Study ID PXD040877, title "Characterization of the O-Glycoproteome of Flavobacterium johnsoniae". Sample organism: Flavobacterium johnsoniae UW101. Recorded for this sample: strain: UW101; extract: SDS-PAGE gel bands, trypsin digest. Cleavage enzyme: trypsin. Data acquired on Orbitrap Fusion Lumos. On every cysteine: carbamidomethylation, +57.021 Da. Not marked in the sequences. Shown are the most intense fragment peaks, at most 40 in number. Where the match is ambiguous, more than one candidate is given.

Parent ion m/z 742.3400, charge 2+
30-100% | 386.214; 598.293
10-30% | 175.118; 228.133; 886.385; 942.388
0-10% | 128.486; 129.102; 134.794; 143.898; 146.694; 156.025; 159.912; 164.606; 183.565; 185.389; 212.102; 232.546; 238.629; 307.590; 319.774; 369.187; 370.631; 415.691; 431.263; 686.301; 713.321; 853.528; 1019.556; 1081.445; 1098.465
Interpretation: INADKNDDPDPNR 0.99
Modifications: none; Species: Flavobacterium johnsoniae; Order not fixed by the main ion series: I1-N2, A3-K5, N6-D7, P9-D10, P11-N12
What each peak is: 175.118 y1, 212.102 PN internal, 228.133 b2, 369.187 y3-NH3, 386.214 y3, 598.293 y5, 713.321 y6, 886.385 b8, 942.388 y8, 1081.445 b10-NH3, 1098.465 b10